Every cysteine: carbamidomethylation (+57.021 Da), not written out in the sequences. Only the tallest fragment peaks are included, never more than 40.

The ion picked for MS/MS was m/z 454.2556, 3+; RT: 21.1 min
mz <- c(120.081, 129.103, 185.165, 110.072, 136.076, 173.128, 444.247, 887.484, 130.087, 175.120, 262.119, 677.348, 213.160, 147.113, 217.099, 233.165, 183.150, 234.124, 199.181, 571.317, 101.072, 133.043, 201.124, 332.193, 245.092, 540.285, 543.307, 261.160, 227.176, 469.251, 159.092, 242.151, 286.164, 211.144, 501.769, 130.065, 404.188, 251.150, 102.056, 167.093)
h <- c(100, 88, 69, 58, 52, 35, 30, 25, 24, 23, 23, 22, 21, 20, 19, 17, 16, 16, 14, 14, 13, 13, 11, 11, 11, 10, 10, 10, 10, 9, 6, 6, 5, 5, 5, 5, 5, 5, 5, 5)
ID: VLFNPLHAHGQK [99%]
Mods: none; Elemental formula: C63H97N19O15; Error: +2.8 ppm; Matched intensity: 70%; Source protein: CCN family member 1 (Ccn1, P18406); Organism: Mus musculus; Neutral mass: 1359.745 Da; Stretches of unproven order: V1-L2, F3-N4, P5-L6, G10-Q11
Peak assignments:
101.072 Imm-Q
110.072 Imm-H
120.081 Imm-F
129.103 y1-H2O
130.087 y1-NH3
147.113 y1
183.150 int(PL-CO)
185.165 a2
211.144 int(PL)
213.160 b2
233.165 int(LF-CO)
234.124 int(FN-CO)
251.150 int(LH)
261.160 int(LF)
262.119 int(FN)
332.193 y3
444.247 y8 2+
469.251 y4
540.285 y5
677.348 y6
887.484 y8

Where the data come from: The specimen is from Mus musculus. Sample conditions: strain: GAN-KP gastric cancer cells; material: extracellular vesicles from conditioned medium. Digestion of the proteins employed trypsin. Recorded on Q Exactive.